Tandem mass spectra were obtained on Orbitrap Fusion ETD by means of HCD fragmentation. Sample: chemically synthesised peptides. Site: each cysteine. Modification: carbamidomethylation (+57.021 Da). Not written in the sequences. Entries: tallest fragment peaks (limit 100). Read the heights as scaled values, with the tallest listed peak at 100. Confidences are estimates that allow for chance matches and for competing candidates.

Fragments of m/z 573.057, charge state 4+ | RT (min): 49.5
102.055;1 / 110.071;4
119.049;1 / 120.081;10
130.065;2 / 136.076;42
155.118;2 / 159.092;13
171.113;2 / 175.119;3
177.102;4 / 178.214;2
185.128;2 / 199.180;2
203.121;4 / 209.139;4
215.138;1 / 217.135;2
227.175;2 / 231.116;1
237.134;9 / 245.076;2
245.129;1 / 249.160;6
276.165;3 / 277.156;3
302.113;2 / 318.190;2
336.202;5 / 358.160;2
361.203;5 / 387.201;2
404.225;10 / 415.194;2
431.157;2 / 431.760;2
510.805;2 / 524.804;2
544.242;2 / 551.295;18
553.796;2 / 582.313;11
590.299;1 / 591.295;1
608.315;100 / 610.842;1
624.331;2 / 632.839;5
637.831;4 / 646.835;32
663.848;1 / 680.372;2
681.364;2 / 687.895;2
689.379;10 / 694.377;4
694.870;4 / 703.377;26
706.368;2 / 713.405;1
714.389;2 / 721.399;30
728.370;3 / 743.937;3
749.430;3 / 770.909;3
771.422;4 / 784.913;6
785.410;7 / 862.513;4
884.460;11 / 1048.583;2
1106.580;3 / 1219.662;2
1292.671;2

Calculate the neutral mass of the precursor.
It comes to 2288.199 Da, via (m/z − 1.00728) × 4.

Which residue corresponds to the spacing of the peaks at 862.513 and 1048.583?
Delta = 186.070; match: tryptophan (W) (residue mass 186.079).

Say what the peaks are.
608.315 y5 | 136.076 imm Y | 646.835 b11++ | 721.399 y6 | 703.377 b12++ | 551.295 y4 | 159.092 imm W | 884.460 y7 | 582.313 b10++ | 404.225 y3 | 120.081 imm F | 237.134 b2 | 785.410 b13++ M+1 | 249.160 int. LY-CO | 784.913 b13++ | 361.203 y6++ | 336.202 b3 | 694.377 b12-H2O++ | 637.831 b11-H2O++ | 209.139 a2 | 110.071 imm H | 694.870 b12-NH3++ | 862.513 b8 | 175.119 y1 | 276.165 y2 | 277.156 int. LY | 749.430 b7 | 245.076 int. DE | 387.201 y3-NH3 | 524.804 b9++ | 1048.583 b9 | 302.113 int. WD | 318.190 b3-H2O | 358.160 int. DEL | 199.180 int. LL-CO | 431.760 b8++ | 227.175 int. LL | 171.113 int. GL | 1292.671 b11 | 431.157 int. WDE | 415.194 int. LWD | 544.242 int. LWDE | 590.299 y5-H2O | 102.055 imm E | 591.295 y5-NH3

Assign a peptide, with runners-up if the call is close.
HVVKN(deam)GLLWDELYIGFQTR (95%)

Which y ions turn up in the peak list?
y1, y2, y3, y4, y5, y6 and y7.